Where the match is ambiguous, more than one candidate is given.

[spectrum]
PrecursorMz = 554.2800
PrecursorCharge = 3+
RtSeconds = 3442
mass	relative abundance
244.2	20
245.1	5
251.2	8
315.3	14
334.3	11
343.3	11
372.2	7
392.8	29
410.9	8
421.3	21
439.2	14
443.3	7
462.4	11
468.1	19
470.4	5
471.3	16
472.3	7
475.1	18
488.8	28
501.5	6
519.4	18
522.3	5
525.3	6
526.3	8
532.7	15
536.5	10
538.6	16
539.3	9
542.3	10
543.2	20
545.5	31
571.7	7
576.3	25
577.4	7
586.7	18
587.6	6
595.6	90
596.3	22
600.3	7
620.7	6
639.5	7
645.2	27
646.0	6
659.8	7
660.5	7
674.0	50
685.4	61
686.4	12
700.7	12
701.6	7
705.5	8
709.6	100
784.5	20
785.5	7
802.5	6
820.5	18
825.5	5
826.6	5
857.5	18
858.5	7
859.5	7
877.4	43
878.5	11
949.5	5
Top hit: [+57.0215]-RGLETAVGDEGGFAPK
Assignment confidence: 0.60
Alternatives: other [0.40]
Precursor neutral mass: 1659.818 Da
Matched peaks:
244.2 y2
315.3 y3
462.4 y4
519.4 y5
576.3 y6
705.5 y7
820.5 y8
410.9 y8++
877.4 y9
439.2 y9++
488.8 y10++
639.5 y13++
685.4 b6
343.3 b6++
784.5 b7
392.8 b7++
421.3 b8++
543.2 b10++
571.7 b11++
600.3 b12++
674.0 b13++
709.6 b14++
859.5 y9-H2O
596.3 b5-H2O
577.4 y6 iso1
686.4 b6 iso1
785.5 b7 iso1
878.5 y9 iso1

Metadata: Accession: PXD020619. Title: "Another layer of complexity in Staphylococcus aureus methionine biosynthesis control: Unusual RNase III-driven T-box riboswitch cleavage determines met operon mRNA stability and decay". Derived from Staphylococcus aureus subsp. aureus str. Newman. Sample details: strain: Newman; material: cells; medium: chemically defined medium without methionine; treatment: methionine addition after methionine deprivation; dose: 10 mM methionine; time: 60 min after methionine addition; method: Orbitrap Elite, label-free. The enzyme used for digestion was trypsin. Precursor fragmentation: CID. Fragment tolerance: 0.5 m/z.